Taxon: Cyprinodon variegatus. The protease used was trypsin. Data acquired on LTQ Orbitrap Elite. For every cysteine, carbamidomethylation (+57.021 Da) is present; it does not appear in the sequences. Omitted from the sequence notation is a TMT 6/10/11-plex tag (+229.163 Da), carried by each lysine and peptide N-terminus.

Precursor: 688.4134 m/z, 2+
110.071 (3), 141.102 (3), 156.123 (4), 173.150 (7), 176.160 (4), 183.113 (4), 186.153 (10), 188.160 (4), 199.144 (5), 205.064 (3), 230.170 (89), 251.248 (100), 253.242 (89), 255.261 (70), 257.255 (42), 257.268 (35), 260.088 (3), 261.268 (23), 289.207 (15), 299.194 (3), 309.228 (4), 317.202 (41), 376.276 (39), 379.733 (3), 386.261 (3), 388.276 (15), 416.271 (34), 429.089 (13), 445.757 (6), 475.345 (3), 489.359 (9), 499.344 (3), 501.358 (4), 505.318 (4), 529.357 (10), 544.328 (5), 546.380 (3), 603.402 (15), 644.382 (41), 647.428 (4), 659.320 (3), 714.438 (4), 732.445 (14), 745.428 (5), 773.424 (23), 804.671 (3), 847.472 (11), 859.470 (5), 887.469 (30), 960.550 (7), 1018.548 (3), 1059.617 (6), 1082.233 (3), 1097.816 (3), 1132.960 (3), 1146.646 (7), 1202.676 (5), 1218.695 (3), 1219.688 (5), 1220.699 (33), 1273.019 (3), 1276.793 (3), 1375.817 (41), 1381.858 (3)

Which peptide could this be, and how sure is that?
SVIDENIK, 99%

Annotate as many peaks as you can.
y1 376.276, y2 489.359, y3 603.402, y4 732.445, y5 847.472, y6 960.550, y7 1059.617, b1 317.202, b2 416.271, b3 529.357, b4 644.382, b5 773.424, b6 887.469, y4-H2O 714.438, a1 289.207, a2 388.276, a3 501.358, a5 745.428, a6 859.470, precursor 1375.817, whole tag 230.170